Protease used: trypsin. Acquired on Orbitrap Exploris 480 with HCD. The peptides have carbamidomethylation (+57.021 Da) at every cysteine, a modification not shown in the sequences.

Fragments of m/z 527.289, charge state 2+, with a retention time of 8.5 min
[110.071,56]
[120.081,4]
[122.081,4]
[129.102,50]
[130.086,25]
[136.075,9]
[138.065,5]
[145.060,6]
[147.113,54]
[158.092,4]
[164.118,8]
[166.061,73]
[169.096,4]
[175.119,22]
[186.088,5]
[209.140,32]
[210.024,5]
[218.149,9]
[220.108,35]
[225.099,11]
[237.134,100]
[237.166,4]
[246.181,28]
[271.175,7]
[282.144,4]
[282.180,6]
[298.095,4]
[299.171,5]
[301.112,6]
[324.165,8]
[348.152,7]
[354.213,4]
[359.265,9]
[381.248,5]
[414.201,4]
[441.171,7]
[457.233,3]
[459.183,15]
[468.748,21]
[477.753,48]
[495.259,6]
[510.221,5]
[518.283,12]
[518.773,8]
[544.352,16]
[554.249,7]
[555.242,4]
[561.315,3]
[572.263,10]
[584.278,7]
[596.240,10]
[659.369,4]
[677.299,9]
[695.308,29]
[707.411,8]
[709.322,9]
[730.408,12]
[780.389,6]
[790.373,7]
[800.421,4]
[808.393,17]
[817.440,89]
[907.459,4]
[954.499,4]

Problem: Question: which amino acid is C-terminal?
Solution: Lysine (K).

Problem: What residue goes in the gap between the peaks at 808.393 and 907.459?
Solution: The interval measures 99.066 and matches valine (V), residue mass 99.068.

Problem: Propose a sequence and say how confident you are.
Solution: VHSADGQIVK - 0.99

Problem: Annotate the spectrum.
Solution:
237.134: b2
817.440: y8
110.071: Imm-H
147.113: y1
129.102: y1-H2O
477.753: y9++
209.140: a2
695.308: b7
246.181: y2
130.086: y1-NH3
468.748: y9-H2O++
808.393: b8
518.283: p-H2O++
730.408: y7
225.099: internal HS
677.299: b7-H2O
359.265: y3
324.165: b3
518.773: p-NH3++
301.112: internal DGQ
299.171: internal GQI
186.088: internal GQ
659.369: y6
800.421: y8-NH3
954.499: y9
414.201: internal DGQI
158.092: internal GQ-CO
907.459: b9

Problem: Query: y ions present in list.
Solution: y1, y2, y3, y6, y7, y8 and y9.

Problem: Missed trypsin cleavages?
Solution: No site was missed.

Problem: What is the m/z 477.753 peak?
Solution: That peak, m/z 477.753, is y9++: the last 9 residues (HSADGQIVK), charge 2+.

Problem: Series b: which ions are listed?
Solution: b2, b3, b7, b8 and b9.